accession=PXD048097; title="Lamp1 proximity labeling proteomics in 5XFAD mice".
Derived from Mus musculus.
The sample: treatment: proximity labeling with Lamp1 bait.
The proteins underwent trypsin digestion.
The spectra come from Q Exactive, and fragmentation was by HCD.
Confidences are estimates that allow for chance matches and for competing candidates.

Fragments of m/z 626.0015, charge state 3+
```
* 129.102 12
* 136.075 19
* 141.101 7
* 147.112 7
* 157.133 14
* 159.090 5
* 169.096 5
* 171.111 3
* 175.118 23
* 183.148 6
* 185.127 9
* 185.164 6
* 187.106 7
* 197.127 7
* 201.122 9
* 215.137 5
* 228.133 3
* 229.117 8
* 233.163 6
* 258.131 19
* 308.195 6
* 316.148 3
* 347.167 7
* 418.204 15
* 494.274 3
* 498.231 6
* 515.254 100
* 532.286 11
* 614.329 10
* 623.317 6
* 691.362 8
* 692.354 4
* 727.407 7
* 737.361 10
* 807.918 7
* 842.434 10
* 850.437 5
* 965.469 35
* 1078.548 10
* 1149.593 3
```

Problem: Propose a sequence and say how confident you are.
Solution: ALPPLWENLDLVPAGDR, very strong

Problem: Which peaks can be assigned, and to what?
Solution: 141.101 is int(PA-CO), 157.133 is a2, 159.090 is W immonium, 169.096 is int(PA), 175.118 is y1, 185.127 is b2, 197.127 is int(VP), 201.122 is int(LD-CO), 228.133 is int(NL), 229.117 is int(LD), 258.131 is y5(2+), 308.195 is int(LPP), 347.167 is y3, 418.204 is y4, 494.274 is int(PPLW), 498.231 is y5-NH3, 515.254 is y5, 614.329 is y6, 623.317 is int(PPLWE), 727.407 is y7, 737.361 is int(PPLWEN), 842.434 is y8, 1149.593 is b10

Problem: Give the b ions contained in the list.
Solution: b2 and b10.

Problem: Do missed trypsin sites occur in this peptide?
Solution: Zero missed sites.

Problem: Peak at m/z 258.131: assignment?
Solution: You are looking at y5(2+) at m/z 258.131, which corresponds to the last 5 residues (PAGDR), charge 2+.